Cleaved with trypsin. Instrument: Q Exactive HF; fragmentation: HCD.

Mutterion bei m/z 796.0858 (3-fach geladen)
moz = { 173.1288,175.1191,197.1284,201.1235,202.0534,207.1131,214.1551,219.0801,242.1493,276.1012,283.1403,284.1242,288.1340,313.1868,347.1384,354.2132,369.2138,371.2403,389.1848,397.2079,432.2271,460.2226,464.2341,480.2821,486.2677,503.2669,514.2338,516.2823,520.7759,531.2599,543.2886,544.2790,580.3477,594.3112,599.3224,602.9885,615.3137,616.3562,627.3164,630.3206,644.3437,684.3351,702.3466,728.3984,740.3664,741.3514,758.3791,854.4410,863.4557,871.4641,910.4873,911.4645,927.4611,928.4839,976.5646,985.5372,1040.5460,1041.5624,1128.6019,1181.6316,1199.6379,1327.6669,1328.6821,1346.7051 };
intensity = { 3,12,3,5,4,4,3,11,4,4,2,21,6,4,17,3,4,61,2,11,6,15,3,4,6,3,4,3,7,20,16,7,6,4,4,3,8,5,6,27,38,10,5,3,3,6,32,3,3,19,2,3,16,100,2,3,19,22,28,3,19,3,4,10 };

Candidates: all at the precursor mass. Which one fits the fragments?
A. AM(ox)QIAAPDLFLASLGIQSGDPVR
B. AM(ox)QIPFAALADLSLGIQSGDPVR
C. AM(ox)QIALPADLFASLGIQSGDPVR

C, sequence AM(ox)QIALPADLFASLGIQSGDPVR.

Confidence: 0.99
Fragment assignments: int. SL-CO = 173.1288 | y1 = 175.1191 | int. PV = 197.1284 | int. SL = 201.1235 | int. QI-CO = 214.1551 | b2 = 219.0801 | int. QI = 242.1493 | int. M(ox)Q = 276.1012 | b3-CH4SO = 283.1403 | int. PAD = 284.1242 | int. QIA = 313.1868 | b3 = 347.1384 | y3-NH3 = 354.2132 | y3 = 371.2403 | int. M(ox)QI = 389.1848 | int. LPAD = 397.2079 | a4 = 432.2271 | b4 = 460.2226 | y4 = 486.2677 | a5 = 503.2669 | b5-NH3 = 514.2338 | b5 = 531.2599 | y5 = 543.2886 | int. PADLF = 544.2790 | b6-CH4SO = 580.3477 | int. PADLFA = 615.3137 | b6-NH3 = 627.3164 | y6 = 630.3206 | b6 = 644.3437 | y7-H2O = 740.3664 | y7-NH3 = 741.3514 | y7 = 758.3791 | y8-NH3 = 854.4410 | y8 = 871.4641 | y9-NH3 = 911.4645 | b9 = 927.4611 | y9 = 928.4839 | b10 = 1040.5460 | y10 = 1041.5624 | y11 = 1128.6019 | y12-H2O = 1181.6316 | y12 = 1199.6379 | b13-H2O = 1327.6669 | y13 = 1346.7051